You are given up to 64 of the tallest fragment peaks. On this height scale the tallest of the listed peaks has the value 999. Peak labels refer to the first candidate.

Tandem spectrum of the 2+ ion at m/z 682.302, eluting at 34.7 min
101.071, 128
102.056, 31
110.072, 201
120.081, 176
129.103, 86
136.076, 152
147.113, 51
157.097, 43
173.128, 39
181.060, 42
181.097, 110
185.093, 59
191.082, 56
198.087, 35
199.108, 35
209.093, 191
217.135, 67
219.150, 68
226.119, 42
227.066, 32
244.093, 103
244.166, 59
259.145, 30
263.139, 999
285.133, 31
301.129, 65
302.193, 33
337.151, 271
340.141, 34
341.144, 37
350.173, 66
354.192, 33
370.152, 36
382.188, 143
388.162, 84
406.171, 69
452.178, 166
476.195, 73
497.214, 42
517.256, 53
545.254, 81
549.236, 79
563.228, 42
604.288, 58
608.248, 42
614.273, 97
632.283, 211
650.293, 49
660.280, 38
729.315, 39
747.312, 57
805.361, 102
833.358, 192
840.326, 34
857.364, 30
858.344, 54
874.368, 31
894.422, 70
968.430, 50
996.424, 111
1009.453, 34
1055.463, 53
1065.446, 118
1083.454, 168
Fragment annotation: y2 263.14, y3 350.17, y5 650.29, y7 894.42, y8 1009.45, y5-18 632.28, b2-18 209.09, b3-18 337.15, b4-18 452.18, b5-18 549.24, b7-18 833.36, b8-18 996.42, b9-18 1083.45, a1 102.06, a2 199.11, internal SP-28 157.10, internal SP 185.09, internal PQ 226.12, internal QD 244.09, internal FH 285.13, internal HY 301.13, internal PQD 341.14, internal HYS-18 370.15, internal PFH 382.19, internal HYS 388.16, internal DPFH 497.21, internal PFHY 545.25, Imm-Q 101.07, Imm-H 110.07, Imm-F 120.08, Imm-Y 136.08
Proposed peptide: EPQDPFHYSPF, 99%
Share of listed intensity explained: 69%; Backbone bonds with an ion: 5 of 10; Order not shown by the fragments: E1-Q3, P5-F6, H7-Y8, P10-F11

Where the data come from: Sample species: Ursus arctos arctos. Recorded for this sample: material: blood plasma (EDTA); extract: 50K MWCO filter permeate. Digestion was done with trypsin. The measurements used Q Exactive HF as the mass spectrometer and HCD for fragmentation.